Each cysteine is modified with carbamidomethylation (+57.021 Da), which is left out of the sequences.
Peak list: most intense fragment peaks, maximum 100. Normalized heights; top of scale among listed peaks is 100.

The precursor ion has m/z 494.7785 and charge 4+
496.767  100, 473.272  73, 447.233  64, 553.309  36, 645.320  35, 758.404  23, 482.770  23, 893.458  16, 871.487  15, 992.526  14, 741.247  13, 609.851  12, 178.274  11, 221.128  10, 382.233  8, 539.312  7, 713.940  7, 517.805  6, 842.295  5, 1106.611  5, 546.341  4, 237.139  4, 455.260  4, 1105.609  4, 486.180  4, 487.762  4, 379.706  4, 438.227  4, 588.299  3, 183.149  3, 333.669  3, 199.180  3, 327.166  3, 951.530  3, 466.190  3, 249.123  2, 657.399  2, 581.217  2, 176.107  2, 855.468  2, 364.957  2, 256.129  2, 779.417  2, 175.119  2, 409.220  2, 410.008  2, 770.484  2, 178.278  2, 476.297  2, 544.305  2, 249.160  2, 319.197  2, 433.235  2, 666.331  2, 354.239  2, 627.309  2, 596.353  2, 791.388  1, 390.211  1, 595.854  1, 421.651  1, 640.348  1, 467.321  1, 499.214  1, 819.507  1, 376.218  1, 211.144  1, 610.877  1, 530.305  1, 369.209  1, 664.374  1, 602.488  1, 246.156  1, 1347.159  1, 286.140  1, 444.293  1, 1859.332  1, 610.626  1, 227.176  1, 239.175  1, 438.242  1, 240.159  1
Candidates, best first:
* HSIRGDINVLLLGDPGTAK, secure, 99%
Calculated monoisotopic mass: 1975.0851 Da | Mass error: -0.1 ppm | Bond coverage: 11 of 18 | Protein: DNA replication licensing factor MCM2 (MCM2, P29469) | Precursor neutral mass: 1975.085 Da
What each peak is: int. LL-28 199.180 | int. LL 227.176 | y5(2+) 237.139 | int. PGT 256.129 | y6-17(2+) 286.140 | y3 319.197 | int. PGTA 327.166 | b6(2+) 333.669 | b10(3+) 369.209 | y4 376.218 | y8(2+) 379.706 | b7(2+) 390.211 | b8-18(2+) 438.227 | b8(2+) 447.233 | y5-18 455.260 | y5 473.272 | b9-18(2+) 487.762 | b9(2+) 496.767 | b10-18(2+) 544.305 | b10(2+) 553.309 | y6 588.299 | b11(2+) 609.851 | y7-18 627.309 | y7 645.320 | b6 666.331 | y8 758.404 | b7 779.417 | y9 871.487 | b8 893.458 | b9 992.526 | b10 1105.609 | b10 isotope 1106.611

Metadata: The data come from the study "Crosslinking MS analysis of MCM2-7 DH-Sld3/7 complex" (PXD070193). Organism of origin: Saccharomyces cerevisiae. Crosslinking mass spectrometry was used to check the 3D organisation of the phosphorylated MCM2-7 double hexamer bound to Sld3-Sld7, especially the flexible Sld3/7 regions, in support of cryo-EM models. A single BS3-crosslinked preparation was digested and fractionated by size exclusion chromatography, and each fraction was analysed by LC-MS/MS, with some fractions injected twice. Recorded for this sample: run type: fraction series; material: purified MCM2-7 double hexamer-Sld3/Sld7 protein complex; treatment: BS3 crosslinking; dose: 5 mM BS3; extract: tryptic peptides, size exclusion enriched crosslinked peptides; fraction: SEC fraction 8. Digestion of the proteins employed trypsin. The mass spectrometer was Orbitrap Fusion Lumos.